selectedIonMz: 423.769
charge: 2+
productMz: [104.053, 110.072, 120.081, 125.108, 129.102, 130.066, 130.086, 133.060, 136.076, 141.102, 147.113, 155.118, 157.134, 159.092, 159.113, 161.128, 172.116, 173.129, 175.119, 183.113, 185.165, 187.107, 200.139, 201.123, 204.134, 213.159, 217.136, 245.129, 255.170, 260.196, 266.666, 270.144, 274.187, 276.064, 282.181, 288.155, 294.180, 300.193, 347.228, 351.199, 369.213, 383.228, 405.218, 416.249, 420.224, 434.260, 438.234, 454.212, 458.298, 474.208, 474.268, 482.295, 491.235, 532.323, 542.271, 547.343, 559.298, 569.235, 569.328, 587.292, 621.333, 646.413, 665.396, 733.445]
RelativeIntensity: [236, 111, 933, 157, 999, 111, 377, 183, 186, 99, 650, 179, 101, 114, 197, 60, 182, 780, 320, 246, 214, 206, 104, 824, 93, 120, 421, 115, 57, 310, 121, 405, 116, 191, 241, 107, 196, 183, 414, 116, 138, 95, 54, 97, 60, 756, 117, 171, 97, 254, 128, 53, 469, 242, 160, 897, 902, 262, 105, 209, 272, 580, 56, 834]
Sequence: LSVLSSLK - 0.99
Mods: none
Formula: C38H71N9O12
Bonds covered: 7 of 7
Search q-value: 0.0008
Protein's organism: Neurospora crassa
Observed mass: 845.523 Da
Annotated peaks:
129.102 y1-H2O
130.086 y1-NH3
147.113 y1
159.113 internal SV-CO
173.129 a2
183.113 b2-H2O
185.165 internal VL-CO
187.107 internal SV
201.123 b2
213.159 internal VL
260.196 y2
270.144 internal LSS-H2O
282.181 b3-H2O
288.155 internal LSS
300.193 b3
347.228 y3
416.249 y4-H2O
434.260 y4
482.295 b5-H2O
547.343 y5
569.328 b6-H2O
646.413 y6
733.445 y7

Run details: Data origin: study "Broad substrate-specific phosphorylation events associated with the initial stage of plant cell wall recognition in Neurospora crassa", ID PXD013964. The sample material stems from Neurospora crassa. Sample details: strain: FGSC 2489; genotype: wild type; medium: Vogel's salts, pre-grown on 2% sucrose; treatment: glucomannodextrins; dose: 2 mM; time: 2 minute. Digestion was done with trypsin. Tandem mass spectra were obtained on Q Exactive.